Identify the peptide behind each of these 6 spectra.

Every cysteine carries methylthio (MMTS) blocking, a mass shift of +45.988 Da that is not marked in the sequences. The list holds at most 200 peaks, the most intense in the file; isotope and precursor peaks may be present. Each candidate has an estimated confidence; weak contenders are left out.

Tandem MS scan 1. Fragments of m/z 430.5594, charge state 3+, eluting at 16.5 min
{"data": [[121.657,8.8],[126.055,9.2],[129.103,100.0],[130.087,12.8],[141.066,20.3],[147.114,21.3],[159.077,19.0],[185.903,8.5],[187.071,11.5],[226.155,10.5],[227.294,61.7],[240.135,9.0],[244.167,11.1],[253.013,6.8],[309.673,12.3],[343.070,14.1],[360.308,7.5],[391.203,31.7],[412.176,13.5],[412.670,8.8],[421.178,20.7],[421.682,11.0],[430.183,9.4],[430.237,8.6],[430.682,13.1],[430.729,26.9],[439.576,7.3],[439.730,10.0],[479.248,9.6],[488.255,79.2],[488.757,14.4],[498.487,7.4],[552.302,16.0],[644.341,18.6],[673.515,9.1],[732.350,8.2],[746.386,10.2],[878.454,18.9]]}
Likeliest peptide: GEKPPHGTQNPK
Assignment confidence: 99%
Also possible: -
Modified residues: none | Error: +3.1 ppm
Annotated peaks:
- y1-18, 129.103
- y1-17, 130.087
- y1, 147.114
- a2, 159.077
- b2, 187.071
- y2-18, 226.155
- y2, 244.167
- y7(2+), 391.203
- y8(2+), 439.730
- y9-18(2+), 479.248
- y9(2+), 488.255
- y9(2+)+i, 488.757
- y10(2+), 552.302
- y6, 644.341
- y8, 878.454

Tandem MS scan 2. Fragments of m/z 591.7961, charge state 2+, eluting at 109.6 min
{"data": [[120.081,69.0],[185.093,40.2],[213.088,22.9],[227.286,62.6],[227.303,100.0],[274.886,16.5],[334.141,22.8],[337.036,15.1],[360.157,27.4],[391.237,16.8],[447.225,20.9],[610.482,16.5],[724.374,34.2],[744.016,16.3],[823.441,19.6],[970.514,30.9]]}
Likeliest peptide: DPFVDAFLMK
Assignment confidence: 90%
Also possible: -
Modified residues: none | Error: -1.2 ppm
Annotated peaks:
- F immonium, 120.081
- a2, 185.093
- b2, 213.088
- internal-DAF, 334.141
- b3, 360.157
- y3, 391.237
- internal-DAFL, 447.225
- y6, 724.374
- y7, 823.441
- y8, 970.514

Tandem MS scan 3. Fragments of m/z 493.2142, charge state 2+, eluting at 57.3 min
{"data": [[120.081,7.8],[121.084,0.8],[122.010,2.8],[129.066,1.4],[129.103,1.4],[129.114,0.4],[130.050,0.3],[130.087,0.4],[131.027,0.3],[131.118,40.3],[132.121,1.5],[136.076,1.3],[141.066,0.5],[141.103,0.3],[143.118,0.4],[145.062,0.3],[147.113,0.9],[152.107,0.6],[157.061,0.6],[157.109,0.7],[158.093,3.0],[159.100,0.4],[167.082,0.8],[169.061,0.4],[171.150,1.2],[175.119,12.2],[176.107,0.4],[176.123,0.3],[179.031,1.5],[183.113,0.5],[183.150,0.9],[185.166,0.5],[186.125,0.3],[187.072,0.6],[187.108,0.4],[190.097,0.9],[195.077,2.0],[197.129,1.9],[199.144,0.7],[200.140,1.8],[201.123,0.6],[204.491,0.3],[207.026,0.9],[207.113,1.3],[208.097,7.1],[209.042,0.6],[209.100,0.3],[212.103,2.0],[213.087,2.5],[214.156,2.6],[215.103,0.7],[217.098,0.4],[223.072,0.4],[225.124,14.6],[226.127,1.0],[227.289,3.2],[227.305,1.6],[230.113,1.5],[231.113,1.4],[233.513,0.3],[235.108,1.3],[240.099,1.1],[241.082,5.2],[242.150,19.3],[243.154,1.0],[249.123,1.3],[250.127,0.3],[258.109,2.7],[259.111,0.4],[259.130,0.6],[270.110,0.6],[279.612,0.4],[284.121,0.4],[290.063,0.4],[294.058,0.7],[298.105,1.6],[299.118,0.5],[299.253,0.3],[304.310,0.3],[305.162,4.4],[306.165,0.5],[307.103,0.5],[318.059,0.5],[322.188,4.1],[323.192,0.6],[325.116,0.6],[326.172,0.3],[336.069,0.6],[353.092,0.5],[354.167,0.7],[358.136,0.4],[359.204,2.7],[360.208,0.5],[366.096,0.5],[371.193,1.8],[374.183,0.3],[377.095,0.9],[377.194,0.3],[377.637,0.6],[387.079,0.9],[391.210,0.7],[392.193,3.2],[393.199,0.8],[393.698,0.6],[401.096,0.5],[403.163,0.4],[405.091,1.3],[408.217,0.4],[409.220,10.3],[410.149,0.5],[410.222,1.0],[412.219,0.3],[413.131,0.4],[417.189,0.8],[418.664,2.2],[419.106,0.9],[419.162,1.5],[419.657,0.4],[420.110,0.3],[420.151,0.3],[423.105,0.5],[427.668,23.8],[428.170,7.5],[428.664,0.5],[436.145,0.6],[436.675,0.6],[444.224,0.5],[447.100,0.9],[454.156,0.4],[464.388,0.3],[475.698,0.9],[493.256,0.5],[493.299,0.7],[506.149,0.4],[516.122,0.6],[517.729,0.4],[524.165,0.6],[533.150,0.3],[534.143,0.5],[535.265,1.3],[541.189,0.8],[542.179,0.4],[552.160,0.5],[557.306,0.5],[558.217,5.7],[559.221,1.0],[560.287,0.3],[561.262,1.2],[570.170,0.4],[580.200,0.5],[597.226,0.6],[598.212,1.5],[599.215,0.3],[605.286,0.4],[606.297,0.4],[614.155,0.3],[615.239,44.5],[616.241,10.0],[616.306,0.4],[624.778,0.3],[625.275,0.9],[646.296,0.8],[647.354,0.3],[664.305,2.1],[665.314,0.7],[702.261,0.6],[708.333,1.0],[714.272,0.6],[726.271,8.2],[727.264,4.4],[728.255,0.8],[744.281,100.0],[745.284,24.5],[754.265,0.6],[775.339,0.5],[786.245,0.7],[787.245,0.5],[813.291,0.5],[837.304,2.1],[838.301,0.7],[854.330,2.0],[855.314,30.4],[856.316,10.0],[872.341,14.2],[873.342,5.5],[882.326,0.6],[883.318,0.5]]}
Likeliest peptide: LQEGCSFR
Assignment confidence: 99%
Also possible: -
Modified residues: only the fixed ones | Error: -1.9 ppm
Annotated peaks:
- F immonium, 120.081
- F immonium+i, 121.084
- R immonium, 129.114
- y1-18, 157.109
- y1-17, 158.093
- internal-EG-18, 169.061
- y1, 175.119
- y1+i, 176.123
- internal-GC-28, 179.031
- internal-EG, 187.072
- internal-GC, 207.026
- internal-SF-28, 207.113
- a2, 214.156
- internal-SF-18, 217.098
- b2-17, 225.124
- b2-17+i, 226.127
- internal-QE-28, 230.113
- internal-SF, 235.108
- internal-QE-18, 240.099
- b2, 242.150
- b2+i, 243.154
- internal-QE, 258.109
- internal-QE+i, 259.111
- y4(2+), 279.612
- internal-GCS, 294.058
- y5-18(2+), 299.118
- y2-17, 305.162
- y2-17+i, 306.165
- internal-EGC-18, 318.059
- y2, 322.188
- y2+i, 323.192
- internal-EGC, 336.069
- b3-17, 354.167
- b3, 371.193
- y3-18, 391.210
- y3-17, 392.193
- y3-17+i, 393.199
- y3, 409.220
- y3+i, 410.222
- y7-18(2+), 427.668
- y7-18(2+)+i, 428.170
- y7(2+), 436.675
- y4-17, 541.189
- y4, 558.217
- y4+i, 559.221
- y5-18, 597.226
- y5-17, 598.212
- y5-17+i, 599.215
- y5, 615.239
- y5+i, 616.241
- y6-18, 726.271
- y6, 744.281
- y6+i, 745.284
- y7-18, 854.330
- y7-17, 855.314
- y7-17+i, 856.316
- y7, 872.341
- y7+i, 873.342

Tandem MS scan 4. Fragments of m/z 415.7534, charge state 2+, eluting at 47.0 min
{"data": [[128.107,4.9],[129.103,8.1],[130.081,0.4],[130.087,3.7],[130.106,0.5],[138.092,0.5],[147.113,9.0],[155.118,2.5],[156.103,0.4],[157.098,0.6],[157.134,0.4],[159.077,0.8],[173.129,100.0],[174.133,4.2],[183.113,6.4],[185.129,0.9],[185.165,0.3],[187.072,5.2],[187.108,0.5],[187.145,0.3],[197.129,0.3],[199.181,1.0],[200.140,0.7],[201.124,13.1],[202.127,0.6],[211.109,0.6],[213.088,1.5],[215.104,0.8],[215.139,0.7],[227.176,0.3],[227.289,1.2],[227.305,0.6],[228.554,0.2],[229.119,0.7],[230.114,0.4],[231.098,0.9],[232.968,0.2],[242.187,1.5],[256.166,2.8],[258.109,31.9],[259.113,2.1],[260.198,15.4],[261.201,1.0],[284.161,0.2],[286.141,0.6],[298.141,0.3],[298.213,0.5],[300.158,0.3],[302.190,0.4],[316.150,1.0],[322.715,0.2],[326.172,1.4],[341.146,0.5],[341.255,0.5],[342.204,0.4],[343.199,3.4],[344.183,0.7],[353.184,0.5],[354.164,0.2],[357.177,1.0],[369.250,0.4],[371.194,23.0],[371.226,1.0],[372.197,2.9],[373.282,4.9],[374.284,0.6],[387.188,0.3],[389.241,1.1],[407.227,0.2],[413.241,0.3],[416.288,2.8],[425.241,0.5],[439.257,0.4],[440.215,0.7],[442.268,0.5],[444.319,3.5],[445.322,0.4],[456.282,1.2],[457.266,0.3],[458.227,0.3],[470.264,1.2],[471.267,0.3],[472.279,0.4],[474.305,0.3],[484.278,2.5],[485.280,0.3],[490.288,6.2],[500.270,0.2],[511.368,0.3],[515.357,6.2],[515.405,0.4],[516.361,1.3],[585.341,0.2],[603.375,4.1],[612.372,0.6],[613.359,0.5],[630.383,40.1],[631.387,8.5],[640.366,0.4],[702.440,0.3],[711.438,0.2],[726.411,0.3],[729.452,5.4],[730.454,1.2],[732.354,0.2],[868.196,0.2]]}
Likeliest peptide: TVDAALIK
Assignment confidence: 99%
Also possible: -
Modified residues: none | Error: +1.6 ppm
Annotated peaks:
- y1-18, 129.103
- y1-17, 130.087
- y1-18+i, 130.106
- y1, 147.113
- internal-AL-28, 157.134
- internal-DA-28, 159.077
- a2, 173.129
- a2+i, 174.133
- b2-18, 183.113
- internal-AL, 185.129
- internal-DA, 187.072
- internal-VD-28, 187.108
- internal-LI-28, 199.181
- b2, 201.124
- b2+i, 202.127
- internal-VD, 215.104
- internal-LI, 227.176
- y2-18, 242.187
- internal-AAL, 256.166
- internal-DAA, 258.109
- internal-DAA+i, 259.113
- y2, 260.198
- y2+i, 261.201
- internal-VDA, 286.141
- b3-18, 298.141
- internal-ALI, 298.213
- b3, 316.150
- internal-VDAA, 357.177
- internal-AALI, 369.250
- internal-DAAL, 371.194
- internal-DAAL+i, 372.197
- y3, 373.282
- y3+i, 374.284
- b4, 387.188
- b5-18, 440.215
- y4, 444.319
- y4+i, 445.322
- b5, 458.227
- y5, 515.357
- y5+i, 516.361
- y6-18, 612.372
- y6-17, 613.359
- y6, 630.383
- y6+i, 631.387
- y7-18, 711.438
- y7, 729.452
- y7+i, 730.454

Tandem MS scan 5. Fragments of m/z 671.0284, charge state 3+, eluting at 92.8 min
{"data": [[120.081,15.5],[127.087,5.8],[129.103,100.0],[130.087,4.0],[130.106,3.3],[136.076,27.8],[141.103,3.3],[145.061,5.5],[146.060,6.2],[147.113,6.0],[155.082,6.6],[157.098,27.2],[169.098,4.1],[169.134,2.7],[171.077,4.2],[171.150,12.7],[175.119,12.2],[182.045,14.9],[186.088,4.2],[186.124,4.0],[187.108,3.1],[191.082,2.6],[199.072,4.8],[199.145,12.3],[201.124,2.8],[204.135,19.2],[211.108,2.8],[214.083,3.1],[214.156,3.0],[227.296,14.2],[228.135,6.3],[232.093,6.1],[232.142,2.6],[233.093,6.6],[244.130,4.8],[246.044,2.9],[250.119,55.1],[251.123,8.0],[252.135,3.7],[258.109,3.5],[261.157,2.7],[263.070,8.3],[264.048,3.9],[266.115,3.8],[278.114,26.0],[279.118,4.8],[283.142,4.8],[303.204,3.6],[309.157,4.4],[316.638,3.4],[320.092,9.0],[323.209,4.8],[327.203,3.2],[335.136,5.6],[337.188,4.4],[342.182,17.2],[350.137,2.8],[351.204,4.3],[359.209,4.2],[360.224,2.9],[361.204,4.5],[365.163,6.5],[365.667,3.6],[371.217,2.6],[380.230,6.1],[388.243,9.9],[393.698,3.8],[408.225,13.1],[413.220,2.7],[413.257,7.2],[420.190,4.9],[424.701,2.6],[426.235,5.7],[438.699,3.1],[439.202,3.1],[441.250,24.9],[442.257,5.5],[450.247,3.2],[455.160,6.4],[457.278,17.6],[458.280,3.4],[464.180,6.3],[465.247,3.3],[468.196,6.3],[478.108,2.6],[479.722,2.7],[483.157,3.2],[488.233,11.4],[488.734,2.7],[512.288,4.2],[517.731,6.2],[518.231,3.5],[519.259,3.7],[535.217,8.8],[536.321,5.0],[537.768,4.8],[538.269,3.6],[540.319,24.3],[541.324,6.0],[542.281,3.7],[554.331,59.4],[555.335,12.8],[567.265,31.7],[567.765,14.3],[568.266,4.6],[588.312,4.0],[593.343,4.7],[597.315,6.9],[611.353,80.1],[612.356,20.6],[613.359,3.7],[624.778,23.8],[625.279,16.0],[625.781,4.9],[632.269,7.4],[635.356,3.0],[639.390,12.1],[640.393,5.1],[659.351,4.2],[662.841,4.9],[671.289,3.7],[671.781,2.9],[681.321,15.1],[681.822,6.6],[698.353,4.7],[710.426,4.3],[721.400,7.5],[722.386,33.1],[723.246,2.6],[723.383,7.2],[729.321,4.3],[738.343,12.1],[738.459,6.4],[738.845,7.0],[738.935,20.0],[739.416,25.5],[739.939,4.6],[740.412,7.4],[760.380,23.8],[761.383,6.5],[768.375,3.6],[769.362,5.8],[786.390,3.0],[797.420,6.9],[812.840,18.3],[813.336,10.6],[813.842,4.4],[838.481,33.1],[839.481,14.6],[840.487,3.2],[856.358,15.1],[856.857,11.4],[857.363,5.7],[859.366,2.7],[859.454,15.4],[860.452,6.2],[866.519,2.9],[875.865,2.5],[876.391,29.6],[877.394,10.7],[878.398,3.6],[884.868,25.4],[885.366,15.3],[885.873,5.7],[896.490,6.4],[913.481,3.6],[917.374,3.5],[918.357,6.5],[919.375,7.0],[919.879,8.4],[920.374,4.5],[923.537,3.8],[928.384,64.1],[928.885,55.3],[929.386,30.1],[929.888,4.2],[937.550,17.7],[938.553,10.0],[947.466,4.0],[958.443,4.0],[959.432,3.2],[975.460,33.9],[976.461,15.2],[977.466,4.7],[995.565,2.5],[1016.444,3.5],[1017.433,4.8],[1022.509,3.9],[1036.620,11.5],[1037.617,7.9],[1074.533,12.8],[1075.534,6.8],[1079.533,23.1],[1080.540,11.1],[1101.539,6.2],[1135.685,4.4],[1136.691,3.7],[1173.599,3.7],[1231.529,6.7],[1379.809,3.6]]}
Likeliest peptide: NYGEAPPFVVVVQGPPGVGK
Assignment confidence: 99%
Also possible: -
Modified residues: none | Error: +2.9 ppm
Annotated peaks:
- F immonium, 120.081
- y1-18, 129.103
- y1-17, 130.087
- y1-18+i, 130.106
- Y immonium, 136.076
- y1, 147.113
- y2-18, 186.124
- y2-17, 187.108
- y2, 204.135
- a2, 250.119
- a2+i, 251.123
- internal-GPP, 252.135
- internal-GEA, 258.109
- b2, 278.114
- b2+i, 279.118
- internal-QGP, 283.142
- y3, 303.204
- internal-GPPG, 309.157
- internal-VVQ, 327.203
- b3, 335.136
- internal-PPF, 342.182
- internal-YGE, 350.137
- internal-PPGV, 351.204
- y4, 360.224
- internal-PPGVG, 408.225
- internal-APPF, 413.220
- internal-PPFV, 441.250
- internal-PPFV+i, 442.257
- y5, 457.278
- y5+i, 458.280
- b4, 464.180
- b5, 535.217
- internal-PPFVV, 540.319
- internal-PPFVV+i, 541.324
- y6, 554.331
- y6+i, 555.335
- y7, 611.353
- y7+i, 612.356
- y7+2i, 613.359
- b6, 632.269
- internal-PPFVVV, 639.390
- internal-PPFVVV+i, 640.393
- y8-17, 722.386
- y8-17+i, 723.383
- b7, 729.321
- y15(2+), 738.935
- y8, 739.416
- y8+i, 740.412
- y9, 838.481
- y9+i, 839.481
- y9+2i, 840.487
- b8-17, 859.366
- b8, 876.391
- b8+i, 877.394
- b8+2i, 878.398
- y10, 937.550
- y10+i, 938.553
- a9, 947.466
- b9, 975.460
- b9+i, 976.461
- b9+2i, 977.466
- y11, 1036.620
- y11+i, 1037.617
- b10, 1074.533
- b10+i, 1075.534
- y12, 1135.685
- y12+i, 1136.691
- b11, 1173.599
- y14, 1379.809

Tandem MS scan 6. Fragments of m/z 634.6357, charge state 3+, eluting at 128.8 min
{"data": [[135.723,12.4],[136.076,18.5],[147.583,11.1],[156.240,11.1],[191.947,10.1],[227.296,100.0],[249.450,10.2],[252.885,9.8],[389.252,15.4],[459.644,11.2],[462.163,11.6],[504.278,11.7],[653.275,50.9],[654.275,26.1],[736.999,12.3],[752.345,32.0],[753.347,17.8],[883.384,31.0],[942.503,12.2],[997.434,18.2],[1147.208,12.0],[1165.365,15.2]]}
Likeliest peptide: IGSNVSAYINMVCDTLR
Assignment confidence: 90%
Also possible: -
Modified residues: only the fixed ones | Error: +0.4 ppm
Annotated peaks:
- Y immonium, 136.076
- y3, 389.252
- y4, 504.278
- y5, 653.275
- y5+i, 654.275
- y6, 752.345
- y6+i, 753.347
- y7, 883.384
- y8, 997.434

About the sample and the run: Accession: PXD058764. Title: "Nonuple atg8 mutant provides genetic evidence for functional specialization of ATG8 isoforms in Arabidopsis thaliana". The sample originates from Arabidopsis thaliana. Sample details: strain: Col-0; material: seedlings, 7-day-old; extract: streptavidin pull-down of biotinylated proteins, on-bead trypsin digest. Proteins were digested with trypsin. Run on Orbitrap Exploris 480, fragmented with HCD.